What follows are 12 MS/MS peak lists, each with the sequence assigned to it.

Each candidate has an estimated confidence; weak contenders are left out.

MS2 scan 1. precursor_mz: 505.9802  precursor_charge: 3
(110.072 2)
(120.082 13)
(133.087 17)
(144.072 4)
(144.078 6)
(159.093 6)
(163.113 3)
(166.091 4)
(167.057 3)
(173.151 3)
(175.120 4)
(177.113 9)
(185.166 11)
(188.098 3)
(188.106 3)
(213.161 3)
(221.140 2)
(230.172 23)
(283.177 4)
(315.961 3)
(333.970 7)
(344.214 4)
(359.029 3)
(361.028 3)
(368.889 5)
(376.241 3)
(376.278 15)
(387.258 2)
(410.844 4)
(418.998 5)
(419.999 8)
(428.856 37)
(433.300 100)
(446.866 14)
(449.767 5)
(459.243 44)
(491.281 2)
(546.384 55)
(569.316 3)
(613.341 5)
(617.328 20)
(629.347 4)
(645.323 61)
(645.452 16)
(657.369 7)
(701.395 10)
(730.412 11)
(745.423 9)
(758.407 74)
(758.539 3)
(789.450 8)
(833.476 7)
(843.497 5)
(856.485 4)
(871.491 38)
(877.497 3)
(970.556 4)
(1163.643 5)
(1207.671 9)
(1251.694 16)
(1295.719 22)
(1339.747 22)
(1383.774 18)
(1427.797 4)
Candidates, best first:
  (tmt)-NDWLLVLGK(tmt) [99%]
Fragment annotation: 159.093: imm(W) | 185.166: int(LV-CO) | 213.161: int(LV) | 230.172: whole tag | 344.214: b1 | 376.278: y1 | 433.300: y2 | 459.243: b2 | 546.384: y3 | 617.328: a3 | 645.323: b3 | 645.452: y4 | 730.412: a4 | 758.407: b4 | 758.539: y5 | 843.497: a5 | 871.491: b5 | 970.556: b6

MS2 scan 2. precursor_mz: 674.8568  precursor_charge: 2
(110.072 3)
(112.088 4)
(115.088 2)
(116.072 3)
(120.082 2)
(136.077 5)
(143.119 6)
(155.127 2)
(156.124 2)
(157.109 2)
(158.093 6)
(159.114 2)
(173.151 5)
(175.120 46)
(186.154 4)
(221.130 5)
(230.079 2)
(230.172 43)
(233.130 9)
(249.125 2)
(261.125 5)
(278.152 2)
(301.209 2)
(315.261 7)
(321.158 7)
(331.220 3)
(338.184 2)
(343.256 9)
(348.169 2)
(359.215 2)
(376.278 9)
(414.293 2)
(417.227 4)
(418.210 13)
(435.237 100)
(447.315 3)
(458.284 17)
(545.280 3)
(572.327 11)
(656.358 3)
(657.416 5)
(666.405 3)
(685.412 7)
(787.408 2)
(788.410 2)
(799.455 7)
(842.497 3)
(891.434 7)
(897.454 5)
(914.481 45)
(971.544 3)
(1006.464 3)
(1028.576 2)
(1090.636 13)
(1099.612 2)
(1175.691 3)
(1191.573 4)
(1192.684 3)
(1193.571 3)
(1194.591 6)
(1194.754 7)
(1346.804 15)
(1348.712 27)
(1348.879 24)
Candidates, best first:
  (tmt)-LDNLNDPYR [99%]
Fragment annotation: 112.088: imm(R-NH3) | 136.077: imm(Y) | 157.109: y1-H2O | 158.093: y1-NH3 | 175.120: y1 | 230.079: int(DN) | 230.172: whole tag | 233.130: int(PY-CO) | 261.125: int(PY) | 315.261: a1 | 321.158: y2-NH3 | 338.184: y2 | 343.256: b1 | 417.227: y3-H2O | 418.210: y3-NH3 | 435.237: y3 | 458.284: b2 | 572.327: b3 | 657.416: a4 | 685.412: b4 | 799.455: b5 | 891.434: y7 | 897.454: b6-NH3 | 914.481: b6 | 1006.464: y8 | 1348.712: prec

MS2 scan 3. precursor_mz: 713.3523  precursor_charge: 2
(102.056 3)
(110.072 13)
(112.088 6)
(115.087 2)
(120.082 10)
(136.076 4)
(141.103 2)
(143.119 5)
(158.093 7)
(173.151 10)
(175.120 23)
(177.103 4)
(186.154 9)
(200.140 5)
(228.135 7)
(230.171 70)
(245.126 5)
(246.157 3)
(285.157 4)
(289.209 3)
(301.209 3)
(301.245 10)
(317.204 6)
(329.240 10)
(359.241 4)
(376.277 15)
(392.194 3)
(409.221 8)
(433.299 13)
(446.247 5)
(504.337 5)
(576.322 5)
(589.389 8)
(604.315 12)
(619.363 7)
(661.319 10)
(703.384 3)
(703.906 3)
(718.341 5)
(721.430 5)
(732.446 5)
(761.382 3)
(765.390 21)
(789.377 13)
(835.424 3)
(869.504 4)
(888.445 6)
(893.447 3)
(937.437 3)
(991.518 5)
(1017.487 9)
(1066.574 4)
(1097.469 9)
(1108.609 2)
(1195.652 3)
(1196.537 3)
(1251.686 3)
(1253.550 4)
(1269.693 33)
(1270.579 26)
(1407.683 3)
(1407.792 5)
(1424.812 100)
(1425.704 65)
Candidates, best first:
  (tmt)-VC(cam)GDGAVEFSR [99%]
Fragment annotation: 102.056: imm(E) | 112.088: imm(R-NH3) | 120.082: imm(F) | 158.093: y1-NH3 | 175.120: y1 | 228.135: int(GAV) | 230.171: whole tag | 245.126: y2-NH3 | 301.245: a1 | 329.240: b1 | 392.194: y3-NH3 | 409.221: y3 | 661.319: b4 | 718.341: b5 | 761.382: a6 | 765.390: y7 | 789.377: b6 | 888.445: b7 | 937.437: y9 | 1017.487: b8 | 1097.469: y10 | 1425.704: prec

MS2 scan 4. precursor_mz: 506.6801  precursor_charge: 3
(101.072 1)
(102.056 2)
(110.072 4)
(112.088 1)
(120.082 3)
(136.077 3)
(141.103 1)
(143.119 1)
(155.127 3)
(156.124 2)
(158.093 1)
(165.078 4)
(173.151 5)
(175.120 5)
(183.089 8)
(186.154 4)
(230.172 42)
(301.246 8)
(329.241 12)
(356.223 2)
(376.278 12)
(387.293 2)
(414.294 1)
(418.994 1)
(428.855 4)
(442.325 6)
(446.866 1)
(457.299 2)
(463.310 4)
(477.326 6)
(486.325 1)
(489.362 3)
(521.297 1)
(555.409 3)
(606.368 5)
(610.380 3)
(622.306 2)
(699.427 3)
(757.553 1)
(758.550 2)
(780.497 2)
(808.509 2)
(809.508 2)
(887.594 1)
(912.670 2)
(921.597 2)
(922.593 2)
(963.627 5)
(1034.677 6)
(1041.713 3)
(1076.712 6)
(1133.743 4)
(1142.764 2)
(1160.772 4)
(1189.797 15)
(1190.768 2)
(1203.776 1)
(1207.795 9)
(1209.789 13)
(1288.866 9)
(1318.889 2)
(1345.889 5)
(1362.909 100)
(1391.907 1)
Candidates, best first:
  (tmt)-VILK(tmt)ETK(tmt) [99%]
Fragment annotation: 102.056: imm(E) | 230.172: whole tag | 301.246: a1 | 329.241: b1 | 376.278: y1 | 442.325: b2 | 477.326: y2 | 555.409: b3 | 606.368: y3 | 912.670: b4 | 963.627: y4 | 1041.713: b5 | 1076.712: y5 | 1142.764: b6 | 1189.797: y6

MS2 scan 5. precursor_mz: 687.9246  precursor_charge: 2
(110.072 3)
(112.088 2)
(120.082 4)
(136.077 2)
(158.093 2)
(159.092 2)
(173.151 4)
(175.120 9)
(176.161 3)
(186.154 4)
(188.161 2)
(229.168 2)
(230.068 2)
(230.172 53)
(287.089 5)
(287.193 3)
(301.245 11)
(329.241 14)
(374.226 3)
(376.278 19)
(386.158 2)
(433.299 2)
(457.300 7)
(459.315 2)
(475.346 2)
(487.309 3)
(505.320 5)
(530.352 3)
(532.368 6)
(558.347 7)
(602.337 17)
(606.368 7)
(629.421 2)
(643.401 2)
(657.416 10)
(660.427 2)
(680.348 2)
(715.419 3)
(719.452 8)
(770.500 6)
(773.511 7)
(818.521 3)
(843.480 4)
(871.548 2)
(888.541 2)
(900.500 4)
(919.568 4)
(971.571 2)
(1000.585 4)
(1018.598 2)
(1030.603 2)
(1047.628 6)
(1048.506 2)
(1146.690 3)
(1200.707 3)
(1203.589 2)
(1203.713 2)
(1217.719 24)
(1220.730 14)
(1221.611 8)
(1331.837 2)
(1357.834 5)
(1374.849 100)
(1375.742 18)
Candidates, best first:
  (tmt)-GSLDLQGVK(tmt) [99%]
Fragment annotation: 230.172: whole tag | 287.193: b1 | 374.226: b2 | 376.278: y1 | 459.315: a3 | 475.346: y2 | 487.309: b3 | 532.368: y3 | 602.337: b4 | 643.401: y4-NH3 | 660.427: y4 | 715.419: b5 | 773.511: y5 | 843.480: b6 | 888.541: y6 | 900.500: b7 | 1374.849: prec

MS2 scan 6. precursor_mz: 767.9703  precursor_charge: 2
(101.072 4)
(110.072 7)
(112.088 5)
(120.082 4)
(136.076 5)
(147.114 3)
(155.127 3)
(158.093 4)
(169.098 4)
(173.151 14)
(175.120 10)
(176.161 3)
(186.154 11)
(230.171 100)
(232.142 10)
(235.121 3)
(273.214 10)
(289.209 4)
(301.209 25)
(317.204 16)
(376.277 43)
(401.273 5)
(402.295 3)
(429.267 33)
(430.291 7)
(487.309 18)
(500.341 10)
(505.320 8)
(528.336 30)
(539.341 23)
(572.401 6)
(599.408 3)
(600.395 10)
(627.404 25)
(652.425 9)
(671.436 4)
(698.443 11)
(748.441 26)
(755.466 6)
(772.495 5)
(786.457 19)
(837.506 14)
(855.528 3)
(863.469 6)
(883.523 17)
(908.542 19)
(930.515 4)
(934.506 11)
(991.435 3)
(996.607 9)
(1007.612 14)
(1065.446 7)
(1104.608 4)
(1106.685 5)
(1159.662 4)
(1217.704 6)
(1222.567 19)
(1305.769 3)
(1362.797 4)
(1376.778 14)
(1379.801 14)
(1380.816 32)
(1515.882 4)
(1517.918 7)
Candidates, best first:
  (tmt)-AQVVAGQIYK(tmt) [99%]
Fragment annotation: 101.072: imm(Q) | 136.076: imm(Y) | 230.171: whole tag | 273.214: a1 | 301.209: b1 | 376.277: y1 | 401.273: a2 | 429.267: b2 | 500.341: a3 | 528.336: b3 | 539.341: y2 | 599.408: a4 | 627.404: b4 | 652.425: y3 | 698.443: b5 | 755.466: b6 | 837.506: y5 | 855.528: a7 | 883.523: b7 | 908.542: y6 | 996.607: b8 | 1007.612: y7 | 1106.685: y8 | 1159.662: b9 | 1217.704: y9-NH3

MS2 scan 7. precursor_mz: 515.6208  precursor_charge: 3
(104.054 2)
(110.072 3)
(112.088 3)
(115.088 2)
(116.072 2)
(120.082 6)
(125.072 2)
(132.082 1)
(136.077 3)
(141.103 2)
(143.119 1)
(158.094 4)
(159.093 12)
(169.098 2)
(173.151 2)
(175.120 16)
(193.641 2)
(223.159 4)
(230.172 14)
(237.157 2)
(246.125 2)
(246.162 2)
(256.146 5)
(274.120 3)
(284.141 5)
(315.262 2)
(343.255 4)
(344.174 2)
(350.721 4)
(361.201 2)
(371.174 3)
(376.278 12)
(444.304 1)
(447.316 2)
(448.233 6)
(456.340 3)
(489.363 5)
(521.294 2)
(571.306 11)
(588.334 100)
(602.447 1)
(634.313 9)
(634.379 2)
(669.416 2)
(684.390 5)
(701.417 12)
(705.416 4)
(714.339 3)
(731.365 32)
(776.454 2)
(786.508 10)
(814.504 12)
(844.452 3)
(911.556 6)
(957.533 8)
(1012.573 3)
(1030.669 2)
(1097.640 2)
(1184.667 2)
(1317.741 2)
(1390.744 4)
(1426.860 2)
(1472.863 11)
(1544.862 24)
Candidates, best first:
  (tmt)-RSDILPWSWR [99%]
Fragment annotation: 112.088: imm(R-NH3) | 158.094: y1-NH3 | 159.093: imm(W) | 175.120: y1 | 193.641: b1(2+) | 230.172: whole tag | 237.157: b2(2+) | 246.125: int(WS-CO) | 256.146: int(PW-CO) | 274.120: int(WS) | 284.141: int(PW) | 344.174: y2-NH3 | 361.201: y2 | 371.174: int(PWS) | 448.233: y3 | 571.306: b3-NH3 | 588.334: b3 | 634.313: y4 | 684.390: b4-NH3 | 701.417: b4 | 714.339: y5-NH3 | 731.365: y5 | 786.508: a5 | 814.504: b5 | 844.452: y6 | 911.556: b6 | 957.533: y7 | 1097.640: b7 | 1184.667: b8 | 1544.862: prec

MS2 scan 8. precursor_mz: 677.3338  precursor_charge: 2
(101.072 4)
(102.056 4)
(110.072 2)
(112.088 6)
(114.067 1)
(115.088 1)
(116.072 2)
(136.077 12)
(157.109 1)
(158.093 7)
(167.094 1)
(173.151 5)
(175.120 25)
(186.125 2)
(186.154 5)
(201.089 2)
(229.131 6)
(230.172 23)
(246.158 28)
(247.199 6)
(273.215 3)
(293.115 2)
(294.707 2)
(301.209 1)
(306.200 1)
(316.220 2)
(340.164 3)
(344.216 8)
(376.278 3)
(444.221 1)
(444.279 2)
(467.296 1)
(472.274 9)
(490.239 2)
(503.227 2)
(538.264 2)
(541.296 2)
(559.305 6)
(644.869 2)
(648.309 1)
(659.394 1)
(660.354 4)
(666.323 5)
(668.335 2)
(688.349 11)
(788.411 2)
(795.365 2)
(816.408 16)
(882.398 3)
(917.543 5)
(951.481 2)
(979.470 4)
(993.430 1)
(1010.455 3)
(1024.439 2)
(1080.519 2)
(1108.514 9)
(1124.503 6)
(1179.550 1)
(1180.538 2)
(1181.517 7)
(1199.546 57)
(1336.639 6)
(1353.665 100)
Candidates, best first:
  (tmt)-NQSEQYEAR [99%]
Fragment annotation: 101.072: imm(Q) | 102.056: imm(E) | 112.088: imm(R-NH3) | 136.077: imm(Y) | 157.109: y1-H2O | 158.093: y1-NH3 | 175.120: y1 | 229.131: y2-NH3 | 230.172: whole tag | 246.158: y2 | 316.220: a1 | 344.216: b1 | 444.279: a2 | 472.274: b2 | 538.264: y4 | 541.296: b3-H2O | 559.305: b3 | 648.309: y5-H2O | 660.354: a4 | 666.323: y5 | 668.335: prec-H2O(2+) | 688.349: b4 | 788.411: a5 | 795.365: y6 | 816.408: b5 | 882.398: y7 | 951.481: a6 | 979.470: b6 | 993.430: y8-NH3 | 1010.455: y8 | 1080.519: a7 | 1108.514: b7 | 1179.550: b8 | 1353.665: prec

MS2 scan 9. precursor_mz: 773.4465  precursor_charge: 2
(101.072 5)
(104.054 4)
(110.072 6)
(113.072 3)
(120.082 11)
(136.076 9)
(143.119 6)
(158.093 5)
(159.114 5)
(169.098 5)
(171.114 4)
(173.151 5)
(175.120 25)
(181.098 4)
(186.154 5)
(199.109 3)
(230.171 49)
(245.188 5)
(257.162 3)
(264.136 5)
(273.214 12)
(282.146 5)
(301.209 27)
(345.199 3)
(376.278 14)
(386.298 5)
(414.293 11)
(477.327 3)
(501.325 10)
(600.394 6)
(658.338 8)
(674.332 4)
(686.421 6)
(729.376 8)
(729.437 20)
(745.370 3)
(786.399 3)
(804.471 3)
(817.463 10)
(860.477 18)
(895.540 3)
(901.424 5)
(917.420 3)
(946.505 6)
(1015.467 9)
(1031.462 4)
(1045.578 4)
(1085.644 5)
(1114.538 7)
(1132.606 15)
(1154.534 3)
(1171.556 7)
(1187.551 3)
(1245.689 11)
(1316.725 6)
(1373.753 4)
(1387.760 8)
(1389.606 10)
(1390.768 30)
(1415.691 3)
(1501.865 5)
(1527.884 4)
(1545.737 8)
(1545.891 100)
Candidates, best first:
  (tmt)-AISVEMPTTLVR [99%]
Fragment annotation: 104.054: imm(M) | 158.093: y1-NH3 | 175.120: y1 | 230.171: whole tag | 257.162: y2-NH3 | 273.214: a1 | 301.209: b1 | 386.298: a2 | 414.293: b2 | 501.325: b3 | 600.394: b4 | 686.421: y6 | 729.437: b5 | 817.463: y7 | 860.477: b6 | 946.505: y8 | 1045.578: y9 | 1132.606: y10 | 1245.689: y11 | 1545.891: prec

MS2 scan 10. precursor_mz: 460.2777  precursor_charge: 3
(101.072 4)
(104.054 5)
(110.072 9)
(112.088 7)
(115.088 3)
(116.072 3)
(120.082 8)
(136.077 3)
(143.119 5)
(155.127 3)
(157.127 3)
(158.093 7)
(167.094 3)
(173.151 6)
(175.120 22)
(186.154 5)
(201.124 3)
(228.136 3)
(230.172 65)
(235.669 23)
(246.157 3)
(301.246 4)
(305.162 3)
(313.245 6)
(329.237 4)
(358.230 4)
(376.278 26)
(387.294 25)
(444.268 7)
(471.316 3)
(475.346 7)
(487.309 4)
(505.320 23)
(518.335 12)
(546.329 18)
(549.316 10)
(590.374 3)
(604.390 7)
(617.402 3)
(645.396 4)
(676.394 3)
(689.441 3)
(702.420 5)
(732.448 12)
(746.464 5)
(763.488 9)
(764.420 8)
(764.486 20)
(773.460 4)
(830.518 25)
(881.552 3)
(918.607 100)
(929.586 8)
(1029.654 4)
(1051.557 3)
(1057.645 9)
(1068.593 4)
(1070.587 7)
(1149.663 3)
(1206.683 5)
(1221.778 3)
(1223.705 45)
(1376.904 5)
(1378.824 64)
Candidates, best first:
  (tmt)-QK(tmt)DVQFR [90%]
Fragment annotation: 101.072: imm(Q) | 112.088: imm(R-NH3) | 120.082: imm(F) | 158.093: y1-NH3 | 175.120: y1 | 230.172: whole tag | 305.162: y2-NH3 | 358.230: b1 | 549.316: y4 | 830.518: b3 | 929.586: b4 | 1029.654: a5 | 1057.645: b5 | 1378.824: prec

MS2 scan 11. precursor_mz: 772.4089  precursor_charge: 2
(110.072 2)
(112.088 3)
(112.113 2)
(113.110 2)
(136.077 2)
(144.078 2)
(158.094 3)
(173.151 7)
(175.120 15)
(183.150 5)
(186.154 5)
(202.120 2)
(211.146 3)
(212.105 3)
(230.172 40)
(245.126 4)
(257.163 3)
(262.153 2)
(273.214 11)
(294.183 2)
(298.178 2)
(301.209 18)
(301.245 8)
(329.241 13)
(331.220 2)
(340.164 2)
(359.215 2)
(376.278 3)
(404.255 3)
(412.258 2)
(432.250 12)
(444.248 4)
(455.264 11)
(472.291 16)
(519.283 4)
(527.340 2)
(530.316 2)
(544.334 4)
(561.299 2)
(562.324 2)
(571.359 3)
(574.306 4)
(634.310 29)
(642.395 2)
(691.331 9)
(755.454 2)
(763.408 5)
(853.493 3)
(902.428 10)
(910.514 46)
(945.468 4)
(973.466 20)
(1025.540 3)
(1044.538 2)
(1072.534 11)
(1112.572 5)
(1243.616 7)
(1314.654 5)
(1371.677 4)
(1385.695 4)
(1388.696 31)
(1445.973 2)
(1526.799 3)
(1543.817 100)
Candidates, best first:
  (tmt)-AMSDGPNAVPLSR [99%]
Fragment annotation: 112.088: imm(R-NH3) | 158.094: y1-NH3 | 175.120: y1 | 183.150: int(PL-CO) | 211.146: int(PL) | 212.105: int(PN) | 230.172: whole tag | 245.126: y2-NH3 | 262.153: y2 | 273.214: a1 | 298.178: int(PLS) | 301.209: b1 | 340.164: int(GPNA) | 404.255: a2 | 432.250: b2 | 455.264: y4-NH3 | 472.291: y4 | 519.283: b3 | 571.359: y5 | 634.310: b4 | 642.395: y6 | 691.331: b5 | 763.408: prec-H2O(2+) | 853.493: y8 | 902.428: b7 | 910.514: y9 | 945.468: a8 | 973.466: b8 | 1025.540: y10 | 1044.538: a9 | 1072.534: b9 | 1112.572: y11 | 1243.616: y12 | 1543.817: prec

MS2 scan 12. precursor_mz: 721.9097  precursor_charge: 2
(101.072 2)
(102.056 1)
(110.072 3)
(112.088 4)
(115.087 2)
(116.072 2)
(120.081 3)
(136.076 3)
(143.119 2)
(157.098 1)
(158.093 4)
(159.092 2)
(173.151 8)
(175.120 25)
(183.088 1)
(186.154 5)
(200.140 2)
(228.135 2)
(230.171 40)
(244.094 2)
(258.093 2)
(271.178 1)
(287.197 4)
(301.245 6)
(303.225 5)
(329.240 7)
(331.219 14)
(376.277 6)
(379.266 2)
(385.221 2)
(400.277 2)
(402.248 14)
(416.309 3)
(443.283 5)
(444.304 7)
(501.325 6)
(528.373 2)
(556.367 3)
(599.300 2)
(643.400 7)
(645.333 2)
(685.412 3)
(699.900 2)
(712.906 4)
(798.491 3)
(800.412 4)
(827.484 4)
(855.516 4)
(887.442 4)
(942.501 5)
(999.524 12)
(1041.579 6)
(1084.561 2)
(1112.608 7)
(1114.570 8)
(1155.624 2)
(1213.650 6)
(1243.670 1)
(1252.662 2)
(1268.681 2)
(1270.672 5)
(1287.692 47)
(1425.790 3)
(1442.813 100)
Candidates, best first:
  (tmt)-TIGPSLGADNIR [99%]
Fragment annotation: 112.088: imm(R-NH3) | 158.093: y1-NH3 | 175.120: y1 | 230.171: whole tag | 244.094: int(GAD) | 271.178: y2-NH3 | 303.225: a1 | 331.219: b1 | 385.221: y3-NH3 | 402.248: y3 | 416.309: a2 | 444.304: b2 | 501.325: b3 | 645.333: y6 | 685.412: b5 | 712.906: prec-H2O(2+) | 798.491: b6 | 855.516: b7 | 942.501: y9 | 999.524: y10 | 1041.579: b9 | 1112.608: y11 | 1155.624: b10 | 1442.813: prec

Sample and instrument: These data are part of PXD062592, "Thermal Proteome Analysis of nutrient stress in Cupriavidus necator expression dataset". Source organism: Cupriavidus necator H16. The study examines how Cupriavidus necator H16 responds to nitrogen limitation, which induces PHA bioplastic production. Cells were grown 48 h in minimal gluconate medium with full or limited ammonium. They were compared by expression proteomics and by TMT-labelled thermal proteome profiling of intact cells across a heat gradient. Digestion: trypsin. The instrument was Q Exactive. Processing: isotope clusters collapsed and converted to charge 1; other peaks left as measured.